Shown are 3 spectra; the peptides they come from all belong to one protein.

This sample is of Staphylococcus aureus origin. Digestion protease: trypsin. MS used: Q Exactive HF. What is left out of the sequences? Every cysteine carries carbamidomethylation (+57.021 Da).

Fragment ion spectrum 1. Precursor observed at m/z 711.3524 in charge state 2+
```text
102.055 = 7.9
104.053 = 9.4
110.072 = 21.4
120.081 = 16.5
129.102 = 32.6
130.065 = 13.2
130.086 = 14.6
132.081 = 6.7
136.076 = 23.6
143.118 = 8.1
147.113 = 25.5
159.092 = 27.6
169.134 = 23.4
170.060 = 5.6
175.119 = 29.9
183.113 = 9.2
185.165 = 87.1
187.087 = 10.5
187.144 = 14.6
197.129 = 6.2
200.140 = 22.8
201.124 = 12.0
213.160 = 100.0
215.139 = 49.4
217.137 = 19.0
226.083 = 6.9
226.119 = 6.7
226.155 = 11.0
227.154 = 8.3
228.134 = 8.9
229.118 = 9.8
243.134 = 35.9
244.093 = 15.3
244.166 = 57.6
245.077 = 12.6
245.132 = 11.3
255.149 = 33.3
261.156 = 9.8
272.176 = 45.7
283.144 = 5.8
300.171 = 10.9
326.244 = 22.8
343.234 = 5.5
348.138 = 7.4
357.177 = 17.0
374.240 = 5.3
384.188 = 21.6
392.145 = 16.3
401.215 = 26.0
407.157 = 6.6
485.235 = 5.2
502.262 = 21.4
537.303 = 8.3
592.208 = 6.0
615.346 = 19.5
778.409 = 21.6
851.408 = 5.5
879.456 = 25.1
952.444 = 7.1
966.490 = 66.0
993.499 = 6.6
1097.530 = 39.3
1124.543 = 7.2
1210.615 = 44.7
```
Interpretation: LENIDEFMSVPK
Est. probability: 0.99
Annotation: 102.055 [imm(E)]; 104.053 [imm(M)]; 120.081 [imm(F)]; 129.102 [y1-H2O]; 130.086 [y1-NH3]; 147.113 [y1]; 215.139 [a2]; 226.155 [y2-H2O]; 243.134 [b2]; 244.166 [y2]; 343.234 [y3]; 357.177 [b3]; 952.444 [y8]

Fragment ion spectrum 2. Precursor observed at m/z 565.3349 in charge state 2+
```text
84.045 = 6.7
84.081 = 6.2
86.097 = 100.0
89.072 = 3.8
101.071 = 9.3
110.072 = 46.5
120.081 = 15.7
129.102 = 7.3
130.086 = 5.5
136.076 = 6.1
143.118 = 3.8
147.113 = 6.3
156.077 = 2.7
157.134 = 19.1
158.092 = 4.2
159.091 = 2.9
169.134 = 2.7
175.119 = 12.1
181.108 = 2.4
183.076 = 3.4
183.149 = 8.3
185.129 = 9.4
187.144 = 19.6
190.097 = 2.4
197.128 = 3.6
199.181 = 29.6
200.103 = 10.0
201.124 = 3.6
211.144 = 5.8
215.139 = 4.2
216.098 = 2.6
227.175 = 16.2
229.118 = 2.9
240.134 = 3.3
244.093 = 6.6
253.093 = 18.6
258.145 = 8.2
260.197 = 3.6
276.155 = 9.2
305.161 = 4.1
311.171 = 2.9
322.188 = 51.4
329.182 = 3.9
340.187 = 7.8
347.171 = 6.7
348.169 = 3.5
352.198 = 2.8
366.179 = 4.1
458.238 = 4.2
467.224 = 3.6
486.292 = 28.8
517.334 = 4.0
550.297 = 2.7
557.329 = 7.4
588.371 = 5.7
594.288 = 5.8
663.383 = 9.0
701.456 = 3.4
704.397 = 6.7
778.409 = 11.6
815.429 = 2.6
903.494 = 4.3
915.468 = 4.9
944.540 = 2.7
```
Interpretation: LLAQFAPIEK
Est. probability: 0.99
Annotation: 84.045 [imm(E-H2O)]; 84.081 [imm(K-NH3)]; 86.097 [imm(L/I)]; 101.071 [imm(Q)]; 120.081 [imm(F)]; 129.102 [y1-H2O]; 130.086 [y1-NH3]; 147.113 [y1]; 199.181 [a2]; 227.175 [b2]; 258.145 [y2-H2O]; 276.155 [y2]; 340.187 [int(PIE)]; 347.171 [int(AQF)]; 486.292 [y4]; 557.329 [y5]; 704.397 [y6]; 815.429 [y7-NH3]; 903.494 [y8]
Likely co-fragmented peptide: TIHDILDFR/2 at m/z 565.30, with 175.119 [y1]; 215.139 [b2]; 322.188 [y2]; 352.198 [b3]; 467.224 [b4]; 550.297 [y4]; 663.383 [y5]; 778.409 [y6]; 915.468 [y7]

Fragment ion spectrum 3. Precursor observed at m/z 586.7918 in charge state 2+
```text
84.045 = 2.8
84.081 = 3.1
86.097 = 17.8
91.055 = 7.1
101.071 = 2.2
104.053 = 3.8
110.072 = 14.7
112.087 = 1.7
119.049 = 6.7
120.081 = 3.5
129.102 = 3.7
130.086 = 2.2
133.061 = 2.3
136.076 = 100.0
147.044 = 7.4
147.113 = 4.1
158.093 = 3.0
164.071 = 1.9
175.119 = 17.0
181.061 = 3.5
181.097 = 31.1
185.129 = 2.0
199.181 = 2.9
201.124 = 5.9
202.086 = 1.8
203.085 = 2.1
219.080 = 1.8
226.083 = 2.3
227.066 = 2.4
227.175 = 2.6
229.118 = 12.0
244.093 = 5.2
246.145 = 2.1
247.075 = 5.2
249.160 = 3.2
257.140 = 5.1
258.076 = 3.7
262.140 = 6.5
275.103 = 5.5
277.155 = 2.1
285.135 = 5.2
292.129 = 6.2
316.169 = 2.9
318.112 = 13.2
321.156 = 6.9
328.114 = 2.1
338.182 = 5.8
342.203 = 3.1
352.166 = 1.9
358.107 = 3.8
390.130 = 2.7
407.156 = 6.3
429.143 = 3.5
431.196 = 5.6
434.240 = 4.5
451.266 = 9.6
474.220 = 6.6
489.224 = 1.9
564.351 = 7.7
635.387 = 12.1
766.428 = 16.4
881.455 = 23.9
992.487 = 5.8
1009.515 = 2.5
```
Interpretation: YQDMAILYR
Est. probability: 0.99
Annotation: 84.045 [imm(Q-NH3)]; 86.097 [imm(L/I)]; 101.071 [imm(Q)]; 104.053 [imm(M)]; 112.087 [imm(R-NH3)]; 136.076 [imm(Y)]; 158.093 [y1-NH3]; 175.119 [y1]; 185.129 [int(AI)]; 199.181 [int(IL-CO)]; 203.085 [int(MA)]; 219.080 [int(DM-CO)]; 227.175 [int(IL)]; 244.093 [int(QD)]; 247.075 [int(DM)]; 249.160 [int(LY-CO)]; 275.103 [b2-NH3]; 277.155 [int(LY)]; 292.129 [b2]; 316.169 [int(MAI)]; 318.112 [int(DMA)]; 321.156 [y2-NH3]; 338.182 [y2]; 390.130 [b3-NH3]; 407.156 [b3]; 431.196 [int(DMAI)]; 434.240 [y3-NH3]; 451.266 [y3]; 564.351 [y4]; 635.387 [y5]; 766.428 [y6]; 881.455 [y7]; 992.487 [y8-NH3]; 1009.515 [y8]

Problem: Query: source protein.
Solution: ATP-dependent DNA helicase PcrA (pcrA, P64318).

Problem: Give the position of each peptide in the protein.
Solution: YQDMAILYR (346-354), LENIDEFMSVPK (504-515), LLAQFAPIEK (718-727).

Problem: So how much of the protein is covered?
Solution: Sequence coverage is 4% (31 of 730 residues).